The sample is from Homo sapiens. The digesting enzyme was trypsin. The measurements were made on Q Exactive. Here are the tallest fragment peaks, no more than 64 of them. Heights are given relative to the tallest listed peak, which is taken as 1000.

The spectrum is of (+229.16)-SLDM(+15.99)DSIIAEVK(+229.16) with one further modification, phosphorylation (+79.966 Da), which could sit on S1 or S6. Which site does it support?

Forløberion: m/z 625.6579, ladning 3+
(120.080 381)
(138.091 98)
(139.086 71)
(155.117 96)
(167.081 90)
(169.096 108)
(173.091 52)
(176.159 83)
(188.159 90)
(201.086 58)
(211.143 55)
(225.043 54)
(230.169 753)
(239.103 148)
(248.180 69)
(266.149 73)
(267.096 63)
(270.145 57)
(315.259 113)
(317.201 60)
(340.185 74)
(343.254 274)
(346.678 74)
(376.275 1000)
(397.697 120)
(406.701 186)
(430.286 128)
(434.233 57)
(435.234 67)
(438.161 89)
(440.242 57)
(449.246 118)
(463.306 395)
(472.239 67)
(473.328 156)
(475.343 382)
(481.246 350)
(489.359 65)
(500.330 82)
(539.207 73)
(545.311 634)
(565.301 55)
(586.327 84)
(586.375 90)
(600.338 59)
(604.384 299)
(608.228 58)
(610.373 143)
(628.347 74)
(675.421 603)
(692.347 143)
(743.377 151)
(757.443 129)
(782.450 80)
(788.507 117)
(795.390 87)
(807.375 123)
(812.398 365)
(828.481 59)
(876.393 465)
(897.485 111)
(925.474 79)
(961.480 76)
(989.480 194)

Modification site S6, peptide (+229.16)-SLDM(+15.99)DS(+79.97)IIAEVK(+229.16). The site that agrees with b2 at 430.286, b3 at 545.311 and b4 at 692.347 is S6 and not S1.

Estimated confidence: 99%
Ions assigned:
230.17 cleaved tag
317.20 b1
376.28 y1
430.29 b2
475.34 y2
545.31 b3
586.38 y3-H2O
604.38 y3
628.35 b4-CH4SO
675.42 y4
692.35 b4
743.38 b5-CH4SO
788.51 y5
807.38 b5
876.39 b6-H3PO4
989.48 b7-H3PO4